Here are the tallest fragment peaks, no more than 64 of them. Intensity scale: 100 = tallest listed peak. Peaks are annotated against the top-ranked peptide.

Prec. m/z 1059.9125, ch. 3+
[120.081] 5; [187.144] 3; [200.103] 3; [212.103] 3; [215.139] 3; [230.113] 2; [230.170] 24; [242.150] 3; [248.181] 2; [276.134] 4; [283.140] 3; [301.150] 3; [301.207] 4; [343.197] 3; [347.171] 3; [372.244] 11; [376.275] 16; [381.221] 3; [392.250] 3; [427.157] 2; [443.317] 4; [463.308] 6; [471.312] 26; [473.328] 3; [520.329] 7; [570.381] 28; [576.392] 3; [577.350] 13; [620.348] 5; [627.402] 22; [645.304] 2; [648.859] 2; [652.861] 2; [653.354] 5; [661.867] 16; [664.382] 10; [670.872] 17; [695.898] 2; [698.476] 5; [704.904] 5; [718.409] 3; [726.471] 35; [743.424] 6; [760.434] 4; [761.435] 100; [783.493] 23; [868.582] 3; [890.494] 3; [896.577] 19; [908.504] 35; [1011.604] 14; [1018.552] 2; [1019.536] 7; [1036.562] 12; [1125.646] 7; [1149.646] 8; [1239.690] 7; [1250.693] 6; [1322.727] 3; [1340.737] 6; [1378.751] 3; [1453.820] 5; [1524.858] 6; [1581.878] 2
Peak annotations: {"376.275": "y1", "463.308": "y2", "520.329": "y3", "577.350": "y4", "664.382": "y5", "761.435": "y6", "381.221": "y6²⁺", "908.504": "y7", "1036.562": "y8", "1149.646": "y9", "1250.693": "y10", "1378.751": "y11", "301.207": "b1", "372.244": "b2", "471.312": "b3", "570.381": "b4", "627.402": "b5", "726.471": "b6", "783.493": "b7", "896.577": "b8", "1011.604": "b9", "1125.646": "b10", "1239.690": "b11", "1340.737": "b12", "1453.820": "b13", "1524.858": "b14", "1581.878": "b15", "743.424": "y6-H2O", "890.494": "y7-H2O", "1018.552": "y8-H2O", "1019.536": "y8-NH3", "1322.727": "b12-H2O", "443.317": "a3", "698.476": "a6", "868.582": "a8", "187.144": "TL-CO internal", "200.103": "AQ internal", "212.103": "QT-H2O internal", "215.139": "TL internal", "230.113": "QT internal", "242.150": "LQ internal", "276.134": "QF internal", "283.140": "AQT-H2O internal", "301.150": "AQT internal", "343.197": "QTL internal", "347.171": "FAQ internal", "120.081": "imm F", "230.170": "tag ion"}
Peptide call: (+229.16)-AAVVGVGIDNNTLAGFAQTLQFPSGGSK(+229.16)
Confidence: 0.99
PTMs: a TMT 6/10/11-plex tag on the N-terminus and a TMT 6/10/11-plex tag on K28 | Theoretical neutral mass: 3176.7236 Da | Mass error: -2.5 ppm | Intensity explained: 87% | Cleavages seen: 26 of 27 | Measured neutral mass: 3176.716 Da

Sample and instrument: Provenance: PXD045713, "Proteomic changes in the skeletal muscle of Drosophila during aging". The sample material stems from Drosophila melanogaster. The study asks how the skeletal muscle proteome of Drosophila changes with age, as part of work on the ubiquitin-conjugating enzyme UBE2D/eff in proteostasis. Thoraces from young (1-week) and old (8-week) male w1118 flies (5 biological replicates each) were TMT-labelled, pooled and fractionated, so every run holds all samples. Experimental condition: run type: fraction series; strain: w1118; material: thorax (skeletal muscle), male; mixed conditions: age 1 week and 8 weeks; fraction: 15. enzyme=trypsin. Instrument = Orbitrap Fusion; fragmentation = HCD.